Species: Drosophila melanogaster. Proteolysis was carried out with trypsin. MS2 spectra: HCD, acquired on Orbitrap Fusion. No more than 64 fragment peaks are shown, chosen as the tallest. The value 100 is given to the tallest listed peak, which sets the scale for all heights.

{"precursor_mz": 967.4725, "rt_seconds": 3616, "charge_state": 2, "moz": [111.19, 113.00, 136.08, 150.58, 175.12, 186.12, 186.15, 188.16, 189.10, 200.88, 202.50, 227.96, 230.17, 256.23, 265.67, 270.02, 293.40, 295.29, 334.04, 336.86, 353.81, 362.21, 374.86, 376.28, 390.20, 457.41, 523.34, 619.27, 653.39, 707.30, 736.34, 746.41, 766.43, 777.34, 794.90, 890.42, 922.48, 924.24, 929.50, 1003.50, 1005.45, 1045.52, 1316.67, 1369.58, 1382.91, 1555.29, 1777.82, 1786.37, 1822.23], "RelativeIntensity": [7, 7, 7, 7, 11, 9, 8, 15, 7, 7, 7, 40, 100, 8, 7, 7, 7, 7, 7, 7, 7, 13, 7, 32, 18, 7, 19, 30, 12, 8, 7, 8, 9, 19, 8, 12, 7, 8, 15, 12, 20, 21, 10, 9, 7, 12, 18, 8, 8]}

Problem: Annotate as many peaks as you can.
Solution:
- 376.28: y1 +K[+229.1629]
- 523.34: y2 +F
- 766.43: y4 +NE
- 929.50: y5 +Y
- 390.20: b1 +[+229.1629]-C[+57.0215]
- 619.27: b3 +ND
- 777.34: b5 +SA
- 890.42: b6 +I
- 1005.45: b7 +D
- 362.21: a1
- 136.08: Y immonium
- 230.17: whole tag

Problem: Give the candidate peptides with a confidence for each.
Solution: [+229.1629]-C[+57.0215]NDSAIDYNEFK[+229.1629] (confidence 0.99)